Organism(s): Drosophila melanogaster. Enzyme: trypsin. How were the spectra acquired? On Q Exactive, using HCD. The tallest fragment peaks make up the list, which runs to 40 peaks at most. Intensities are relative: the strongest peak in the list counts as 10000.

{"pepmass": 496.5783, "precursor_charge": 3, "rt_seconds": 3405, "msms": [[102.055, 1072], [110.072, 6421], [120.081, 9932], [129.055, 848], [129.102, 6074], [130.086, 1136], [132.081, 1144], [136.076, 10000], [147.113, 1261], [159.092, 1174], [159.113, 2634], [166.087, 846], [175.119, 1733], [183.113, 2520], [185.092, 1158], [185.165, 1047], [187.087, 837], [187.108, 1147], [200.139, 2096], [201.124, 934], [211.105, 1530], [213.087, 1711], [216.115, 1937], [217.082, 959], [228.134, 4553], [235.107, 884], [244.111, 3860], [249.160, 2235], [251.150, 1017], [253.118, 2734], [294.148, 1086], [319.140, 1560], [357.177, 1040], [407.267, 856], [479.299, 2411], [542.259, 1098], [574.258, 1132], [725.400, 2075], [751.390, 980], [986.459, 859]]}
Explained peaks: 147.113 -> y1, 294.148 -> y2, 574.258 -> y9++, 228.134 -> b2, 129.102 -> y1-H2O, 130.086 -> y1-NH3, 986.459 -> y8-CH4SO, 542.259 -> y9-CH4SO++, 211.105 -> b2-NH3, 200.139 -> a2, 102.055 -> E immonium, 110.072 -> H immonium, 120.081 -> F immonium
Possible identities:
1. LNLPDEFDLHM[+15.9949]K	highly likely, 90%
Formula: C66H102N16O21S | Theoretical neutral mass: 1486.7126 Da | Mass error: +0.3 ppm | Intensity explained: 43% | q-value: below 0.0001 | Protein match: Cyclic GMP-AMP synthase-like protein (CG7194, Q9VSH0) | Species: Drosophila melanogaster